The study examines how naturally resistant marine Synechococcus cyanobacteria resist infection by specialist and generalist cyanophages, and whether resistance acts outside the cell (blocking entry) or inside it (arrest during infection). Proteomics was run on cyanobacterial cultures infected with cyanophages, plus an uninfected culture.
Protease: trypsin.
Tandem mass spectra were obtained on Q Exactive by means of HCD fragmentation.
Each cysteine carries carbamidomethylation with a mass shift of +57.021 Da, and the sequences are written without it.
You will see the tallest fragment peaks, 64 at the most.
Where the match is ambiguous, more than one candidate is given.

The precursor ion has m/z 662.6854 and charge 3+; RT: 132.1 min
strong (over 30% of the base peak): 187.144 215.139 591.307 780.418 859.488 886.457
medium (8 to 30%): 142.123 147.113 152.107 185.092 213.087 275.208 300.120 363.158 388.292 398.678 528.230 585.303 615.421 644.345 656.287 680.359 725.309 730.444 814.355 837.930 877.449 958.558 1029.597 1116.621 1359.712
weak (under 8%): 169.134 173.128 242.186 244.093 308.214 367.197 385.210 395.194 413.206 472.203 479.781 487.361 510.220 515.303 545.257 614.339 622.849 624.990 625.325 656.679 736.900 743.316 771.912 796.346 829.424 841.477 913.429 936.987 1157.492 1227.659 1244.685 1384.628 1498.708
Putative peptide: LTPDSIDQSAVEDQVIKK
Probability correct: 0.99
Modifications: none; Chemical formula: C85H144N22O32; Error: +1.3 ppm; Explained intensity: 80%; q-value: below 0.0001; Precursor neutral mass: 1985.034 Da
Fragment assignments: [(147.113, "y1"), (185.092, "PD-28 internal"), (187.144, "a2"), (213.087, "PD internal"), (215.139, "b2"), (242.186, "IK internal"), (244.093, "DQ internal"), (275.208, "y2"), (300.120, "PDS internal"), (308.214, "y5(2+)"), (388.292, "y3"), (413.206, "PDSI internal"), (472.203, "VEDQ internal"), (479.781, "y8(2+)"), (487.361, "y4"), (515.303, "y9(2+)"), (528.230, "PDSID internal"), (591.307, "y16(3+)"), (614.339, "y11-17(2+)"), (615.421, "y5"), (622.849, "y11(2+)"), (624.990, "y17(3+)"), (625.325, "y17(3+)+i"), (656.287, "PDSIDQ internal"), (656.679, "precursor-18(3+)"), (680.359, "y12(2+)"), (730.444, "y6"), (736.900, "y13(2+)"), (780.418, "y14(2+)"), (829.424, "y15-17(2+)"), (837.930, "y15(2+)"), (841.477, "y7-18"), (859.488, "y7"), (877.449, "y16-18(2+)"), (886.457, "y16(2+)"), (936.987, "y17(2+)"), (958.558, "y8"), (1029.597, "y9"), (1116.621, "y10"), (1227.659, "y11-17"), (1244.685, "y11"), (1359.712, "y12")]